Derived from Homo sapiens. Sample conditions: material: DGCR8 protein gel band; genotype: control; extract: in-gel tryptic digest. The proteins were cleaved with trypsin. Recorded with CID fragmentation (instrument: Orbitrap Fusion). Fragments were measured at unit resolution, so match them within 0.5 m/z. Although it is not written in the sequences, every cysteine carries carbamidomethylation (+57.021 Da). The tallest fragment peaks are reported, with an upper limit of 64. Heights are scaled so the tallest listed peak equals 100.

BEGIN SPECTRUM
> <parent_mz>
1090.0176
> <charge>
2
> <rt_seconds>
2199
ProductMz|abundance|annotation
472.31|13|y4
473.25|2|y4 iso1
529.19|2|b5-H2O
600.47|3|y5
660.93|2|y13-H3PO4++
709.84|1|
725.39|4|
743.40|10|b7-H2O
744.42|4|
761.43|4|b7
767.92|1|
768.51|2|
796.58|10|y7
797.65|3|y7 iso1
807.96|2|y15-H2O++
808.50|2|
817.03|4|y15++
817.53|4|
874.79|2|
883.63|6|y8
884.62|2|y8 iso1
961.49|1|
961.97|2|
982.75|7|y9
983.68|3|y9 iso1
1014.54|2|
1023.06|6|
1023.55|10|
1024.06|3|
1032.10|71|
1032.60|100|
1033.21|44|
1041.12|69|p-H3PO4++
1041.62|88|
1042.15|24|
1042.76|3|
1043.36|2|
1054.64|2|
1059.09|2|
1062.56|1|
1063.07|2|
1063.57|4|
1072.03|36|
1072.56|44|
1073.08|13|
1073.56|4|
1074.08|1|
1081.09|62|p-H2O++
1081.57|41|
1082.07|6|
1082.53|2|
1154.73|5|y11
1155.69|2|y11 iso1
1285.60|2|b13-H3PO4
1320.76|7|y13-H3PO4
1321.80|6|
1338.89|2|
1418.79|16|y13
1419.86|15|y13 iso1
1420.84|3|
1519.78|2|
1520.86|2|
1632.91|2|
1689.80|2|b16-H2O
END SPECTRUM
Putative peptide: EQSSDLTPS(+79.97)GDVSPVKPLSR (likely, 80%); alternatively EQSSDLTPSGDVS(+79.97)PVKPLSR (unlikely, 15%)
The fragments leave the site open.
Protein: Microprocessor complex subunit DGCR8 (DGCR8, Q8WYQ5) | Protein positions: 365-384 | Protein's organism: Homo sapiens